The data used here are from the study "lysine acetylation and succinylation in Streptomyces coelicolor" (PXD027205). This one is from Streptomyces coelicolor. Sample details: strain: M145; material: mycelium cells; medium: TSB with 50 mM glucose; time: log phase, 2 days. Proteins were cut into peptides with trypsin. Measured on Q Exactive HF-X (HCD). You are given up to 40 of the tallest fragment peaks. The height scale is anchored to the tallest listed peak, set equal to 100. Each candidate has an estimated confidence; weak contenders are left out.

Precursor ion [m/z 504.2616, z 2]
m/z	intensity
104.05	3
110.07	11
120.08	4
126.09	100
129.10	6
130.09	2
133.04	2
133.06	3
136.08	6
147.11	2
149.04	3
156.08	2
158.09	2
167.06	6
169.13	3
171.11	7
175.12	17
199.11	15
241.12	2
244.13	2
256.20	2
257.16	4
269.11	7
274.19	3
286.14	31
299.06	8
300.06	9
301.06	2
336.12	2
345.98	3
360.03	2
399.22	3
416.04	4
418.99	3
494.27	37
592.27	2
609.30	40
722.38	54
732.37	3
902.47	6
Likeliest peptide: DK(ac)LDGYVR (near certain, 99%)
PTMs: acetylation on K2; Monoisotopic mass: 1006.5084 Da; Intensity explained: 72%; Protein match: Fructose-bisphosphate aldolase (fba, Q9X8R6); Protein positions: 100-107; Protein's organism: Streptomyces coelicolor; Stretches of unproven order: D1-K2, G5-Y6
Labelled peaks: {"y1": 175.12, "y2": 274.19, "y4": 494.27, "y5": 609.30, "y6": 722.38, "b2": 286.14, "b3": 399.22, "y1-NH3": 158.09, "y2-NH3": 257.16, "y5-NH3": 592.27, "b2-NH3": 269.11, "internal DGY": 336.12, "immonium K(ac)-NH3": 126.09, "immonium Y": 136.08}